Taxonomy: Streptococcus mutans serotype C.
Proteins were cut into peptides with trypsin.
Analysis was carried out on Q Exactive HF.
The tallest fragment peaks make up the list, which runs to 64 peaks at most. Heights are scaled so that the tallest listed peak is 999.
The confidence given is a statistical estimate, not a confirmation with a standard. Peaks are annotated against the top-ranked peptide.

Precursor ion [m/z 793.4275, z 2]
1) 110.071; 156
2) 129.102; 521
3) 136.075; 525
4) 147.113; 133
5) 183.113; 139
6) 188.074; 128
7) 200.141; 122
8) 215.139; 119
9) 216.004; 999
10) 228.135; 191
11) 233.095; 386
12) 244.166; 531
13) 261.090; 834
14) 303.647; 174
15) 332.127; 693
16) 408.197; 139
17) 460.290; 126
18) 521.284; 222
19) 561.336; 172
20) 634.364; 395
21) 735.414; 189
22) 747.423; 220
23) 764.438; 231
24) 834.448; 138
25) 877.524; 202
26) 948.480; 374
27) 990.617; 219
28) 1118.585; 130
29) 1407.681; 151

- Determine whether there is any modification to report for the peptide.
  None to report.

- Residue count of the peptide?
  Residue count: 14.

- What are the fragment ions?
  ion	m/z
b2	261.090
b3	332.127
y2	244.166
immonium Y	136.075
y1-H2O	129.102
a2	233.095
y7	764.438
y7-NH3	747.423
y9	990.617
y8	877.524
internal-IN	228.135
immonium H	110.071
internal-NGVH	408.197
y1	147.113
internal-IN-CO	200.141
internal-TL	215.139

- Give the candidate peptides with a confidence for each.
  MEAYTLINGVHIPK
Confidence: 99%

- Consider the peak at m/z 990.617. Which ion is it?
  The peak at m/z 990.617 is y9: the last 9 residues (LINGVHIPK), charge 1+.

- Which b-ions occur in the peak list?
  b2 and b3.

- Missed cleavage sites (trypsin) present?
  None present.